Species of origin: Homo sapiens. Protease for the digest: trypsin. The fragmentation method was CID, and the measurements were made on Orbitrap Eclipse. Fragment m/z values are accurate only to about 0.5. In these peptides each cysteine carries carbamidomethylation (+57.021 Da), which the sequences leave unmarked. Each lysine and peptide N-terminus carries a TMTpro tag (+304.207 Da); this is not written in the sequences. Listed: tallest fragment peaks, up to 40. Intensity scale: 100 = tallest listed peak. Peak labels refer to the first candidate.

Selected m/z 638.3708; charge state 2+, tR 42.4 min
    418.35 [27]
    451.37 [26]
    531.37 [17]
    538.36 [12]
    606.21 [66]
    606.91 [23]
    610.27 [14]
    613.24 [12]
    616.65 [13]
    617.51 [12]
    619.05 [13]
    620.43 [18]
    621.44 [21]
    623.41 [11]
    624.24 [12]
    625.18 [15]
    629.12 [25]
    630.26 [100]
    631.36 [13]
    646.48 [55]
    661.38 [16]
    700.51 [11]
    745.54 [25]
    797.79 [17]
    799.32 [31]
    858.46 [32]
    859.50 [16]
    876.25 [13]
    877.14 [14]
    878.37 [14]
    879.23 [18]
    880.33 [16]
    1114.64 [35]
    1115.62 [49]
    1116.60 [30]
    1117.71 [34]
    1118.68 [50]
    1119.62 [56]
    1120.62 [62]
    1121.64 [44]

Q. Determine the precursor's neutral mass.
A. 1274.727 Da. Working: subtract the proton mass 1.00728 from the m/z, then multiply by 2.

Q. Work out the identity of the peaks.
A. 418.35 = b1, 531.37 = b2 or y4, 630.26 = y5, 631.36 = y5 M+1, 646.48 = b3, 745.54 = b4 or y6, 858.46 = y7

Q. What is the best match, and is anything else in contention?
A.
1. LLDVNNQR | 0.99